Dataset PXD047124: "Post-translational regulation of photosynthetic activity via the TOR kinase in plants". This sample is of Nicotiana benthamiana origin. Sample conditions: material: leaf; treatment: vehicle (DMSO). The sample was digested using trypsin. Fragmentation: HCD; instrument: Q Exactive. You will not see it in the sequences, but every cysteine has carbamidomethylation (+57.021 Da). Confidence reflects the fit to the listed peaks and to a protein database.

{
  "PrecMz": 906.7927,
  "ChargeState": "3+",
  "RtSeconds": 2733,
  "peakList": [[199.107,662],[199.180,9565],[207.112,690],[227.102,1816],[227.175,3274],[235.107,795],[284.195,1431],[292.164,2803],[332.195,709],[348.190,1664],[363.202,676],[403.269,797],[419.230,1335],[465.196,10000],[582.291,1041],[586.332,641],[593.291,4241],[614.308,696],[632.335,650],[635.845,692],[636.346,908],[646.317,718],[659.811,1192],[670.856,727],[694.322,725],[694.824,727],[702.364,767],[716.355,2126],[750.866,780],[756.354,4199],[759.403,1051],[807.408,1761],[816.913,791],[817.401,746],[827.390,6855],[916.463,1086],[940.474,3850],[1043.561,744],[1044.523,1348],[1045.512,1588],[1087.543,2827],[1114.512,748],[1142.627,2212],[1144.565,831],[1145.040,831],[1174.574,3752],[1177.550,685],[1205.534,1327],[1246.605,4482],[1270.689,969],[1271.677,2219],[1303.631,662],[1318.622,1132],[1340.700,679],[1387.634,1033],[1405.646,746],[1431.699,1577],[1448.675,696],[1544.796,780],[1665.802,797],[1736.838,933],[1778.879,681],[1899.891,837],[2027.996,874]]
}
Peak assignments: 465.196 y4, 593.291 y5, 756.354 y6, 827.390 y7, 940.474 y8, 1087.543 y9, 1174.574 y10, 1246.605 y21++, 227.175 b2, 284.195 b3, 759.403 b7, 1043.561 b9, 1142.627 b10, 1271.677 b11, 1431.699 b12, 716.355 b12++, 1544.796 b13, 1778.879 b15, 807.408 b14-H2O++, 199.180 a2, 199.107 internal-PE-CO, 207.112 internal-SF-CO, 227.102 internal-PE, 235.107 internal-SF, 292.164 internal-YK, 332.195 internal-FIA, 348.190 internal-ISF, 363.202 internal-AYK, 419.230 internal-SFIA
Best match: IIGFDNVRQVQ(deam)CISFIAYKPEGY
Conf.: 99%
Molecular formula: C125H188N30O36S | Precursor mass error: +1.5 ppm | Backbone bonds with an ion: 14 of 22 | Order not fixed by the main ion series: F4-V7, R8-Q9, P20-Y23